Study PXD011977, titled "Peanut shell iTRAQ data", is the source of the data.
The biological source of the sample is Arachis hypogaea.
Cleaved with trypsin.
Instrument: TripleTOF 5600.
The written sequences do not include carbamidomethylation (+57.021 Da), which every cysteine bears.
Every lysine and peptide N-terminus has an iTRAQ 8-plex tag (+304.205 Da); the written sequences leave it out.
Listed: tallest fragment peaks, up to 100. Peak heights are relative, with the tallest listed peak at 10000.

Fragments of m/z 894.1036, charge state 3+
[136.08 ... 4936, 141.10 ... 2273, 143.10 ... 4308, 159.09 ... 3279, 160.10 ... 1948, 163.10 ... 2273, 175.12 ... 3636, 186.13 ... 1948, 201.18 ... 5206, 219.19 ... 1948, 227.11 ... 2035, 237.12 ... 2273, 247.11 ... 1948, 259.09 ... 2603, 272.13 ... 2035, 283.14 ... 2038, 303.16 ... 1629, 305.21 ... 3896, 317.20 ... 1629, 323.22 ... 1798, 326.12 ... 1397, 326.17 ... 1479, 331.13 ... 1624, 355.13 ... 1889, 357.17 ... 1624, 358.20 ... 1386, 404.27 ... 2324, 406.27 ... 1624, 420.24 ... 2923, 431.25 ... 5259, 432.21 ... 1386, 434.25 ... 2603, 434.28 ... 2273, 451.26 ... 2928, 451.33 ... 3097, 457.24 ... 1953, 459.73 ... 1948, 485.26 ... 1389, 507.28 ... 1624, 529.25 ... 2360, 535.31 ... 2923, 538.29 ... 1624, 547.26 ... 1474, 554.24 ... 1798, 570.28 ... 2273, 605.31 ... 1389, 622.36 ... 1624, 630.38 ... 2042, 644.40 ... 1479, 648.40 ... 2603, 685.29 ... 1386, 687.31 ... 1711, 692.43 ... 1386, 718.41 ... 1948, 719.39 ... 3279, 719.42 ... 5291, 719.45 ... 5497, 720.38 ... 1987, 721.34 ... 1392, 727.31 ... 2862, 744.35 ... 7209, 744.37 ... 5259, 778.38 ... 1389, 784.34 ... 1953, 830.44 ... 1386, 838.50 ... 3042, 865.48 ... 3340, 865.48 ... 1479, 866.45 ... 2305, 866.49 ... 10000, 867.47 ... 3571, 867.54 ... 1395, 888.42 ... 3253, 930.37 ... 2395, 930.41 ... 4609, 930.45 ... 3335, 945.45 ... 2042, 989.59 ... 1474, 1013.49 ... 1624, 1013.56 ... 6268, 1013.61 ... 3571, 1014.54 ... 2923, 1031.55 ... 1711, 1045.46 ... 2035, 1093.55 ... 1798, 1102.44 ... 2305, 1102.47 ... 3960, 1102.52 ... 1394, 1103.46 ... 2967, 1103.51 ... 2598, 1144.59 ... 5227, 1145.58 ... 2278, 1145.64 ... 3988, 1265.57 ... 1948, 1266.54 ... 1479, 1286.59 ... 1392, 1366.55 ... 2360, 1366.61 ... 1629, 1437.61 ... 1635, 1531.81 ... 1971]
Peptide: ETLAFFMVATYGDGEPTDNAAR (0.99)
Modified residues: only the fixed ones | Precursor mass error: +3.6 ppm | Explained intensity: 29% | Bond coverage: 14 of 21 | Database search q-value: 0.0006 | Precursor neutral mass: 2679.289 Da | Residues whose order the peaks leave open: L3-A4, T10-Y11, G14-E15, P16-N19
Identified fragments: 866.49 [b5], 744.35 [y7], 1013.56 [b6], 719.42 [b4], 1144.59 [b7], 136.08 [immonium Y], 930.41 [y9], 1102.47 [y11], 305.21 [tag ion], 175.12 [y1], 888.42 [precursor-17^3], 838.50 [a5], 535.31 [b2], 434.25 [b1], 630.38 [b3-18], 1045.46 [y10], 1437.61 [y14], 317.20 [y3], 1366.61 [y13]